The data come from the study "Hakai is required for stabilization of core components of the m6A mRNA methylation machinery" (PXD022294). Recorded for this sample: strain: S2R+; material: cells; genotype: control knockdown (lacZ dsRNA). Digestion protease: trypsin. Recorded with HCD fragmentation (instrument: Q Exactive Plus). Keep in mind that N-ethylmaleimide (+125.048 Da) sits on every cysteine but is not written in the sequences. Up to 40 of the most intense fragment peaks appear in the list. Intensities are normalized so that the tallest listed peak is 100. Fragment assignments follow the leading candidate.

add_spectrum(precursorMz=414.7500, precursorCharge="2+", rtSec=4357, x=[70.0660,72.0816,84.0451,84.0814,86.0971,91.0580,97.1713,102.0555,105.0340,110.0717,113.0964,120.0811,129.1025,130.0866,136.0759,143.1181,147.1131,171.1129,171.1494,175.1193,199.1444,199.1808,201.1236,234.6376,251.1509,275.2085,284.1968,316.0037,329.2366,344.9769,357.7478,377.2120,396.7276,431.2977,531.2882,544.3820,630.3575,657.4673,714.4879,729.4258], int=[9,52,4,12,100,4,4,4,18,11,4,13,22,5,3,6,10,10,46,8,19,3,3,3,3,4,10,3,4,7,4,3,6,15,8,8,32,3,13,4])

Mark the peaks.
* 72.08 = immonium V
* 84.05 = immonium Q-NH3
* 86.10 = immonium L/I
* 171.15 = a2
* 175.12 = y1
* 199.14 = b2
* 531.29 = y4
* 630.36 = y5
* 729.43 = y6

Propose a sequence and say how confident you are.
1. VVVDLQR (fairly confident, 95%)
Probable second peptide in the scan: LGLIGVKK, charge 2, m/z 414.29; its peaks: y1 147.11, b2 171.11, y2 275.21, b3 284.20, y4 431.30, y5 544.38, y6 657.47, y7 714.49